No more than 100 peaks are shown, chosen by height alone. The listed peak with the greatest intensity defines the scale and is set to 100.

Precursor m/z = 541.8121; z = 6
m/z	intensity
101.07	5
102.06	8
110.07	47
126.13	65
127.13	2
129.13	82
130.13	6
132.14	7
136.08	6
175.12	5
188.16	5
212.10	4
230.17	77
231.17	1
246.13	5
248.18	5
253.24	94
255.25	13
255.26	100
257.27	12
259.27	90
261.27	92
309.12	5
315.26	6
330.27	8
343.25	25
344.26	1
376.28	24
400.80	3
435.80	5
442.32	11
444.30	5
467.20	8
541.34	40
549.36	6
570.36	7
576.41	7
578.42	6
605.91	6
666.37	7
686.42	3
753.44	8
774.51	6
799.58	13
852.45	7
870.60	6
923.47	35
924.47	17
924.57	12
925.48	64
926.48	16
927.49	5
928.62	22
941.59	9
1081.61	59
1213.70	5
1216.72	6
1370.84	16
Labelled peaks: [(376.28, "y1 +K(tmt)"), (870.60, "y3 +HK(tmt)"), (435.80, "y3^2"), (549.36, "y5^2 +NI"), (605.91, "y6^2 +I"), (1370.84, "y7 +C(cam)"), (343.25, "b1 +(tmt)-L"), (442.32, "b2 +V"), (799.58, "b3 +K(tmt)"), (928.62, "b4 +E"), (570.36, "b6^2 +PN"), (315.26, "a1"), (101.07, "Q immonium"), (102.06, "E immonium"), (110.07, "H immonium"), (230.17, "cleaved tag"), (126.13, "reporter"), (127.13, "reporter"), (129.13, "reporter"), (130.13, "reporter"), (231.17, "cleaved tag M+1"), (344.26, "b1 M+1")]
Proposed sequence: (tmt)-LVK(tmt)EPNNQGGNEHC(cam)INIHK(tmt)K(tmt) (0.99)
Chemical formula: C130[13C]16H241N37[15N]4O39S
Calculated mass: 3244.8274 Da
Precursor error: +0.5 ppm
Intensity explained: 36%
Bonds covered: 10 of 19
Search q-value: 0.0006
Protein match: C-type lectin domain-containing protein (MGAL_10B027282, A0A8B6EW47)
Protein positions: 113-132
Organism: Mytilus galloprovincialis
Measured neutral mass: 3244.829 Da

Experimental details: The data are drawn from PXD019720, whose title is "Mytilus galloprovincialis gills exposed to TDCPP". Source species: Mytilus galloprovincialis. Experimental condition: run type: fraction series; material: gills; mixed conditions: control, solvent control (acetone) and TDCPP 10 µg/L at 7 and 28 days; extract: high pH reversed-phase peptide fraction; fraction: fraction 7. Proteins were cut into peptides with trypsin. The instrument used was LTQ Orbitrap Elite.